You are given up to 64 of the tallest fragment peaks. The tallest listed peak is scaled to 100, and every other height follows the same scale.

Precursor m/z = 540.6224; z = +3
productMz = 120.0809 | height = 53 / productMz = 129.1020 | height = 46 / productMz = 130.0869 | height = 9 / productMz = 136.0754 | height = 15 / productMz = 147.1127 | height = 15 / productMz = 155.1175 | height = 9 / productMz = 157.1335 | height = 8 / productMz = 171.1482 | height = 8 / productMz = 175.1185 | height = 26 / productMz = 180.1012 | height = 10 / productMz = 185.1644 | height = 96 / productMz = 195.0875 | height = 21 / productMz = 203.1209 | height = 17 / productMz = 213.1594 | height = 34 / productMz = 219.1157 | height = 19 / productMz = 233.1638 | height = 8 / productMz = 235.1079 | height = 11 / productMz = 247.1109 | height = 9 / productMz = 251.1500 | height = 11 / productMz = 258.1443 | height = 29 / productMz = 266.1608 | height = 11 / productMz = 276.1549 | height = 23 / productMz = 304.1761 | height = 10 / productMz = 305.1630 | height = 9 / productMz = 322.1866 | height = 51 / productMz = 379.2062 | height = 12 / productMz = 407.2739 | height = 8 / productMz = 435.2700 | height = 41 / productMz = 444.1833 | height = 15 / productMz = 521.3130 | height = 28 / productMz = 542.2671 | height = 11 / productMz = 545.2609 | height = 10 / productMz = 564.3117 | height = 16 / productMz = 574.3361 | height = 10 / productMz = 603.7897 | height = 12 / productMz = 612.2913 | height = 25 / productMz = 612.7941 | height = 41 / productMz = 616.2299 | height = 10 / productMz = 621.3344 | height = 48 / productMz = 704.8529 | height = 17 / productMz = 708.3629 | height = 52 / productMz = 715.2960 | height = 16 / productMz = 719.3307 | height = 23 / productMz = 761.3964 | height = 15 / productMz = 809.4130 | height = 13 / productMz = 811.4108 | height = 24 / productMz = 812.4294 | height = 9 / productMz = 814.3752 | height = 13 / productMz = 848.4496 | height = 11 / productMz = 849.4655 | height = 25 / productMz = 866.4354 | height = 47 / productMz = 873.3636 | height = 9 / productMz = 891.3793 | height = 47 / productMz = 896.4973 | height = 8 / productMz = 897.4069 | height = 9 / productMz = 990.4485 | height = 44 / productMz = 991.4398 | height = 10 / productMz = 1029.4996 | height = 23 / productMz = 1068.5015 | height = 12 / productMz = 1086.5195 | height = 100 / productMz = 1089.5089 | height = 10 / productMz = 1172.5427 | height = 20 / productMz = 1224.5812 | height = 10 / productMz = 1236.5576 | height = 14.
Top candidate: VLALHGYGTSGEIFR 0.99
Modified residues: none
Formula: C74H114N20O21
Precursor error: -0.8 ppm
Intensity explained: 50%
Backbone bonds with an ion: 12 of 14
Protein match: Serine hydrolase domain-containing protein (SMACR_03778, A0A8S8ZE55)
Taxon: Sordaria macrospora
Measured neutral mass: 1618.845 Da
Peak identities: 120.0809 Imm-F, 136.0754 Imm-Y, 175.1185 y1, 185.1644 a2, 195.0875 int HG, 213.1594 b2, 251.1500 int LH, 304.1761 y2-H2O, 305.1630 y2-NH3, 322.1866 y2, 379.2062 int ALHG, 435.2700 y3, 564.3117 y4, 612.2913 y11^2, 621.3344 y5, 708.3629 y6, 809.4130 y7, 866.4354 y8, 1029.4996 y9, 1068.5015 y10-H2O, 1086.5195 y10

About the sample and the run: The sample comes from Sordaria macrospora. Sample details: strain: R19027 (wild type); genotype: wild type; genome: PRJNA391581; material: mycelium; time: 7 days; medium: BMM liquid medium; method: trypsin digestion, pH 8. The proteins had been digested by trypsin.